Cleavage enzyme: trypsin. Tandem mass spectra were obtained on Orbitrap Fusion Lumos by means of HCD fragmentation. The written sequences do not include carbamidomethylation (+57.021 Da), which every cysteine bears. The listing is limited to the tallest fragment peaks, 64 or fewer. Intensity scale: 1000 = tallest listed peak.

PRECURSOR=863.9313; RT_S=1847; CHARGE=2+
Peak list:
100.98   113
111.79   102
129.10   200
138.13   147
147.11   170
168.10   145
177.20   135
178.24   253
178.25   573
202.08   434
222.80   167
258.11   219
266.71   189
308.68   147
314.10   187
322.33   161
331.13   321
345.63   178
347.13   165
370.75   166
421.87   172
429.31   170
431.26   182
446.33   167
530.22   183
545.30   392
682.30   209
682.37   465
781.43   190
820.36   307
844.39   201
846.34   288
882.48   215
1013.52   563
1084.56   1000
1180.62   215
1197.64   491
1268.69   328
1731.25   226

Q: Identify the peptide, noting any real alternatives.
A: SNEQALAMTVHNLGNK
Confidence: 0.99

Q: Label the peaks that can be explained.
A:
* 147.11 = y1+
* 431.26 = y4+
* 545.30 = y5+
* 682.37 = y6+
* 781.43 = y7+
* 882.48 = y8+
* 1013.52 = y9+
* 1084.56 = y10+
* 1197.64 = y11+
* 1268.69 = y12+
* 202.08 = b2+
* 331.13 = b3+
* 530.22 = b5+
* 129.10 = y1-H2O+
* 1180.62 = y11-NH3+
* 314.10 = b3-NH3+
* 258.11 = int(EQ)

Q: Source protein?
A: Cell surface protein SprA (sprA, A0A2D3L602), residues 1336 to 1351; number of other genes with the same peptide: 2.